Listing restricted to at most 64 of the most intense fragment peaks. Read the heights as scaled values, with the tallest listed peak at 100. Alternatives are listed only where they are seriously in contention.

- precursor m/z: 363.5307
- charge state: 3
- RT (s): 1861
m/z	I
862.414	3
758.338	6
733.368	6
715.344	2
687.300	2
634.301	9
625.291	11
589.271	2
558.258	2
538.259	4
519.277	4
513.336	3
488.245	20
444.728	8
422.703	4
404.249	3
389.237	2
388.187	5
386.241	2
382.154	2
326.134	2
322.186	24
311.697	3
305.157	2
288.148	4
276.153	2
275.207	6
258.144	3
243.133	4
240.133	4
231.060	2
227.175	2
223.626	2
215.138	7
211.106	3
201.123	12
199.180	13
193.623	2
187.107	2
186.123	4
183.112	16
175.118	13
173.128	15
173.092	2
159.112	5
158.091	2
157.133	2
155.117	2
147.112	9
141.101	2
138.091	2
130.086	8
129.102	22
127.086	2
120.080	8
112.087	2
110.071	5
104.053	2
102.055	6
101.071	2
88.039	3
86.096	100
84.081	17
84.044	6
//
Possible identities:
1. LIEVDDEKK (prob. 99%)
Mods: none | Chemical formula: C47H81N11O18 | Backbone bonds with an ion: 8 of 8 | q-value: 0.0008 | Source protein: 40S ribosomal protein S6 (MEDL_10260, A0A8S3QFE6) | Precursor neutral mass: 1087.570 Da | Order not shown by the fragments: none
Peaks accounted for: 147.112 [y1 +K], 275.207 [y2 +K], 404.249 [y3 +E], 519.277 [y4 +D], 634.301 [y5 +D], 733.368 [y6 +V], 862.414 [y7 +E], 488.245 [y8(2+) +I], 227.175 [b2 +LI], 129.102 [y1-H2O], 130.086 [y1-NH3], 386.241 [y3-H2O], 193.623 [y3-H2O(2+)], 422.703 [y7-H2O(2+)], 199.180 [a2], 215.138 [internal-IE-CO], 231.060 [internal-DD], 240.133 [internal-EK-H2O], 243.133 [internal-IE], 258.144 [internal-EK], 84.044 [imm. E-H2O], 84.081 [imm. K-NH3], 86.096 [imm. L/I], 88.039 [imm. D], 102.055 [imm. E]

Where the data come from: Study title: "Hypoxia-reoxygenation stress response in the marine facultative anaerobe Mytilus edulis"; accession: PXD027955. Source organism: Mytilus edulis. Conditions of this sample: material: digestive gland mitochondria; extract: phosphoprotein enrichment; treatment: hypoxia-reoxygenation (10 min anoxia, 15 min reoxygenation). The protease used was trypsin. Acquisition instrument: Q Exactive.